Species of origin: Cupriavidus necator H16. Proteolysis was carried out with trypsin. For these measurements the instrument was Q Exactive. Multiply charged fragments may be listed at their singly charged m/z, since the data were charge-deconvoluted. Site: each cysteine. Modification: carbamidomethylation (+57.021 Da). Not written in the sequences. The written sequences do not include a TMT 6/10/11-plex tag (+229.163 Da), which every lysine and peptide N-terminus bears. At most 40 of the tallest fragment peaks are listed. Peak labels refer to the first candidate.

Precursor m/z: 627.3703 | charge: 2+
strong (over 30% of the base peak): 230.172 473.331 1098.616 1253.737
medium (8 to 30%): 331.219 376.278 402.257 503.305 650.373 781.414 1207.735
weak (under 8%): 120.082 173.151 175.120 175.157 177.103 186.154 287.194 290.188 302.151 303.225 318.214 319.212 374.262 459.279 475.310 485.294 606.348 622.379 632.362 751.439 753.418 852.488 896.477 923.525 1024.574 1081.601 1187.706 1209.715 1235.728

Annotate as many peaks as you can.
{"y1 +K": 376.278, "y2 +P": 473.331, "y4 +FM": 751.439, "y5 +T": 852.488, "y6 +A": 923.525, "b1 +T": 331.219, "b2 +A": 402.257, "b3 +T": 503.305, "b4 +F": 650.373, "b5 +M": 781.414, "b3-H2O": 485.294, "b4-H2O": 632.362, "a1": 303.225, "a2": 374.262, "a3": 475.310, "a4": 622.379, "a5": 753.418, "p": 1253.737, "imm F": 120.082, "whole tag": 230.172}

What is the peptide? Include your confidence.
TATFMPK, 99%

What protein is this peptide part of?
Glutamine synthetase (glnA1, Q0K990), residues 255 to 261.